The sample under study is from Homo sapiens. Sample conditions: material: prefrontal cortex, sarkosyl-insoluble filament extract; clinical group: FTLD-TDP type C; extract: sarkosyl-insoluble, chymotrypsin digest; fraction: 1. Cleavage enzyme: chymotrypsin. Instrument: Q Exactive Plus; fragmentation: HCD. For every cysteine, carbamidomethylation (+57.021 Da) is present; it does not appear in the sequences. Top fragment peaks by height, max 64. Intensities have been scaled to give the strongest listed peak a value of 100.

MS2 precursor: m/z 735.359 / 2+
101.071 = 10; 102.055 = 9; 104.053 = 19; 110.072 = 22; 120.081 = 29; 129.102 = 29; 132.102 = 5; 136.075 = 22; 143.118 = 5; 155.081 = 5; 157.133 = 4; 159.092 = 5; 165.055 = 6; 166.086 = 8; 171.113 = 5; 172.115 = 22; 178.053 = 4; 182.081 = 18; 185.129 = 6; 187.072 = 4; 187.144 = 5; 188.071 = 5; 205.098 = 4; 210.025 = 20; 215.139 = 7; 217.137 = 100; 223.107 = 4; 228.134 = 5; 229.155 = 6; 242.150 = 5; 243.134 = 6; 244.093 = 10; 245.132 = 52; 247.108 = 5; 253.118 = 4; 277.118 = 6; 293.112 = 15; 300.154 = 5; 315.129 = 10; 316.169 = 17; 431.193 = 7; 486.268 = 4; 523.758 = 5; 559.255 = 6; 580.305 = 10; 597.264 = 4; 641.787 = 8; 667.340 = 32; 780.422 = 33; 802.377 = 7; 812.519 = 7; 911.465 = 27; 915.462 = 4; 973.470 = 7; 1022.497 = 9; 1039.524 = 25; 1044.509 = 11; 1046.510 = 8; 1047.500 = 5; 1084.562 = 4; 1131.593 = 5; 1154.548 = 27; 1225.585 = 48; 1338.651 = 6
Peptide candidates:
* MLADQMISRIEY - 0.99
Calculated mass: 1468.7054 Da
Explained intensity: 66%
Bond coverage: 9 of 11
Measured neutral mass: 1468.703 Da
Assignments:
m/z 182.081: y(1)+
m/z 580.305: y(4)+
m/z 667.340: y(5)+
m/z 780.422: y(6)+
m/z 911.465: y(7)+
m/z 1039.524: y(8)+
m/z 1154.548: y(9)+
m/z 1225.585: y(10)+
m/z 245.132: b(2)+
m/z 316.169: b(3)+
m/z 431.193: b(4)+
m/z 559.255: b(5)+
m/z 1046.510: b(9)+
m/z 523.758: b(9)++
m/z 293.112: y(2)-H2O+
m/z 1022.497: y(8)-NH3+
m/z 217.137: a(2)+
m/z 157.133: internal-LA-CO
m/z 185.129: internal-LA
m/z 187.072: internal-AD
m/z 215.139: internal-IE-CO
m/z 243.134: internal-IE
m/z 244.093: internal-DQ
m/z 300.154: internal-LAD
m/z 315.129: internal-ADQ
m/z 486.268: internal-SRIE
m/z 101.071: imm(Q)
m/z 102.055: imm(E)
m/z 104.053: imm(M)
m/z 136.075: imm(Y)